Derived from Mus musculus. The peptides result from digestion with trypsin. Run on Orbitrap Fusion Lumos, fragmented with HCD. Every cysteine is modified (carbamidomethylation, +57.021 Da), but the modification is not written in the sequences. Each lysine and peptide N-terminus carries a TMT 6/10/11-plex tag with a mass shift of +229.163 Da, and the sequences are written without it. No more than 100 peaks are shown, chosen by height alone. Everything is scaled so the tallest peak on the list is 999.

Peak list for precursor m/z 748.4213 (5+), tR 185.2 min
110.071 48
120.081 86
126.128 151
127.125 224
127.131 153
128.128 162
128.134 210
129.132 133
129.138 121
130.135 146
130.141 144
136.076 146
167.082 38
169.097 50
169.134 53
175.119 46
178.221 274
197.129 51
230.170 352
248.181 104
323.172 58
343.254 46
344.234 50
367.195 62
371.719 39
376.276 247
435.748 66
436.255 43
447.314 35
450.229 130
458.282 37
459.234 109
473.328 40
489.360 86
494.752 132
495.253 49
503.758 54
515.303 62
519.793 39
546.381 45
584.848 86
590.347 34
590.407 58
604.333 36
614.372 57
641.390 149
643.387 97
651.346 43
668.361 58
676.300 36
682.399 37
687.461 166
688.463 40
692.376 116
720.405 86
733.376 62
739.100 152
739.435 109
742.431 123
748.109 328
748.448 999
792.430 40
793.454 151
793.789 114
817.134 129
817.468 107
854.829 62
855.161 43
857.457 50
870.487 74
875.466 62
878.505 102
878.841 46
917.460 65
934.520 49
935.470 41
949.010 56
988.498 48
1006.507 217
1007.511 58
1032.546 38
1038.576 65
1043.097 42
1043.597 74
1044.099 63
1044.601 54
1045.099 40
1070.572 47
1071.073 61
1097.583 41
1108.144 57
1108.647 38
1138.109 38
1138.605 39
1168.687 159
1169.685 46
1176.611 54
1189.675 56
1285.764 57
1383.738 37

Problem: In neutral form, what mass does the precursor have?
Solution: First m/z − 1.00728, then × 5: 3737.070 Da.

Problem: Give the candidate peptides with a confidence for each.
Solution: LM[Oxidation]NETTAVALAYGIYKQDLPALEEKPR
Certainty: confident, 99%

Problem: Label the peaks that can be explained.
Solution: tag reporter 126.13; tag reporter 127.13; tag reporter 127.13; tag reporter 128.13; tag reporter 128.13; tag reporter 129.13; tag reporter 129.14; tag reporter 130.14; tag reporter 130.14; imm(Y) 136.08; y1+ 175.12; whole tag 230.17; b1+ 343.25; y5-NH3++ 435.75; y8++ 584.85; b3+ 604.33; y9++ 641.39; y13+++ 682.40; b4+ 733.38; y15+++ 739.10; y15+++ isotope 739.44; y16+++ 793.45; y16+++ isotope 793.79; y17+++ 817.13; y17+++ isotope 817.47; y18+++ 854.83; y18+++ isotope 855.16; y5-NH3+ 870.49; y19+++ 878.51; y19+++ isotope 878.84; b6-H2O+ 917.46; b6+ 935.47; b7-H2O+ 988.50; b7+ 1006.51; b7+ isotope 1007.51; y15++ 1108.14; y15++ isotope 1108.65; y8+ 1168.69; y8+ isotope 1169.69; b9+ 1176.61; y16++ 1189.68

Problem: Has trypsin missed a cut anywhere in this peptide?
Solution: 1 found, after K16.